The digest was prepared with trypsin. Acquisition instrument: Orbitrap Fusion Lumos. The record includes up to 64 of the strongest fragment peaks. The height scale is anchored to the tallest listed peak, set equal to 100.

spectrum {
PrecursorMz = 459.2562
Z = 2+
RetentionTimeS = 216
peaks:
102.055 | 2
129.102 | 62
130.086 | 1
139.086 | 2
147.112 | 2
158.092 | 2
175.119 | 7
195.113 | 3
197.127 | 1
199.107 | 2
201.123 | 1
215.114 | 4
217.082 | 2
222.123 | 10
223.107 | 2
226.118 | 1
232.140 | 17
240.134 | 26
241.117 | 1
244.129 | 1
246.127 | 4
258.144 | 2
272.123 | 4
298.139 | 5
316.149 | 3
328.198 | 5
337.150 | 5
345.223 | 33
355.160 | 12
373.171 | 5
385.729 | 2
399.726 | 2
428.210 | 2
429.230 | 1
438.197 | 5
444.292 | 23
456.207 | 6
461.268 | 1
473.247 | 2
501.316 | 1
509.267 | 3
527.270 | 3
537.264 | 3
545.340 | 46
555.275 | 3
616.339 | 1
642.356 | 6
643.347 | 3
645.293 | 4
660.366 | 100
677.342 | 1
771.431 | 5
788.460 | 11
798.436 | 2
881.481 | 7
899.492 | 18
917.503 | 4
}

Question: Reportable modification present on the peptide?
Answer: Negative.

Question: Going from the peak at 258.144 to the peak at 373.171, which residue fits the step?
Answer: Gap: 115.027 | Match: aspartate (D) | Residue mass: 115.027

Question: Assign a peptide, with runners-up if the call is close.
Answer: EKDTVLGR (0.99)

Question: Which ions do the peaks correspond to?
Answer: 102.055 is a1, 158.092 is y1-NH3, 175.119 is y1, 201.123 is internal-TV, 215.114 is y2-NH3, 217.082 is internal-DT, 232.140 is y2, 240.134 is b2-H2O, 241.117 is b2-NH3, 244.129 is internal-KD, 258.144 is b2, 298.139 is internal-DTV-H2O, 316.149 is internal-DTV, 328.198 is y3-NH3, 345.223 is y3, 355.160 is b3-H2O, 373.171 is b3, 385.729 is y7-H2O^2, 429.230 is internal-DTVL, 444.292 is y4, 456.207 is b4-H2O, 545.340 is y5, 555.275 is b5-H2O, 642.356 is y6-H2O, 660.366 is y6, 771.431 is y7-NH3, 788.460 is y7, 917.503 is prec

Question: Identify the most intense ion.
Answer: Identity of m/z 660.366: y6 - the last 6 residues (DTVLGR), charge 1+.